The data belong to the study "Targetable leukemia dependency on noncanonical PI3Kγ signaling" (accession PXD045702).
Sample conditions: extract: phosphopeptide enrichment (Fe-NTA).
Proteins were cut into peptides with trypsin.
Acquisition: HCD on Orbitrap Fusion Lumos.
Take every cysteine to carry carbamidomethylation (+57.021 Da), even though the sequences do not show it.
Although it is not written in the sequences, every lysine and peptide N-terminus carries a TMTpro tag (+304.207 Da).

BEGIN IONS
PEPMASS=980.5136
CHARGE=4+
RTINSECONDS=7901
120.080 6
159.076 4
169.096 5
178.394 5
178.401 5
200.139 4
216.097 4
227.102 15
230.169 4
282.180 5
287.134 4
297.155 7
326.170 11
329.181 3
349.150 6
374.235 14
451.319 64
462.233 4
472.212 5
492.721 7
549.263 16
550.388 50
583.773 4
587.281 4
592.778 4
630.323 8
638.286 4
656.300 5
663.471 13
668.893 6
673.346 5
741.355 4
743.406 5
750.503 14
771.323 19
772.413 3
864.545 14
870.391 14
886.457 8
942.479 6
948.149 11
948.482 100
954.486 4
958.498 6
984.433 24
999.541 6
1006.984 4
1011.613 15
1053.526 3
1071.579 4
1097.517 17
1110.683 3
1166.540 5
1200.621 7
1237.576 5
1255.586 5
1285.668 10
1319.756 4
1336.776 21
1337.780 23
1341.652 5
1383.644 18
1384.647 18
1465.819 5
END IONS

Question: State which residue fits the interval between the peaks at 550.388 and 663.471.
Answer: It works out to 113.083, which fits leucine or isoleucine (L/I) (residue mass 113.084).

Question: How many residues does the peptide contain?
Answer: A total of 30 residues.

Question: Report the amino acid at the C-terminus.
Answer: K, lysine.

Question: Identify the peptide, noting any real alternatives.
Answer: S[+79.9663]PSDVNISAQPALSNFISQLEPEVFNSLVK (0.99)

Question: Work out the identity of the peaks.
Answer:
* 451.319 = y1
* 550.388 = y2
* 984.433 = b6
* 1337.780 = y9 M+1
* 1336.776 = y9
* 771.323 = b4
* 1384.647 = b10 M+1
* 1383.644 = b10
* 1097.517 = b7
* 1011.613 = y6
* 227.102 = internal-EP
* 870.391 = b5
* 864.545 = y5
* 750.503 = y4
* 663.471 = y3
* 326.170 = internal-PEV
* 1285.668 = b10-H3PO4
* 886.457 = b6-H3PO4
* 630.323 = internal-PALSNF
* 297.155 = internal-AQP
* 120.080 = Imm-F
* 668.893 = y9²⁺
* 349.150 = internal-SNF
* 999.541 = b7-H3PO4
* 1237.576 = b9-H2O
* 1255.586 = b9
* 673.346 = b4-H3PO4
* 169.096 = internal-PA
* 1166.540 = b8-H2O
* 472.212 = b1
* 282.180 = internal-PAL
* 1465.819 = y10
* 656.300 = b3
* 216.097 = internal-SQ
* 287.134 = internal-SAQ
* 462.233 = internal-LSNF
* 638.286 = b3-H2O
* 159.076 = internal-SA
* 587.281 = internal-PEVFN
* 1319.756 = y9-NH3
* 772.413 = b5-H3PO4
* 329.181 = internal-ISQ
* 1110.683 = y7

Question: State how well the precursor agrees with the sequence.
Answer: The m/z calculates to 980.5151, so the error is -1.5 ppm.

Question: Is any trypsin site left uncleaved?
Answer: Missed cleavages: none.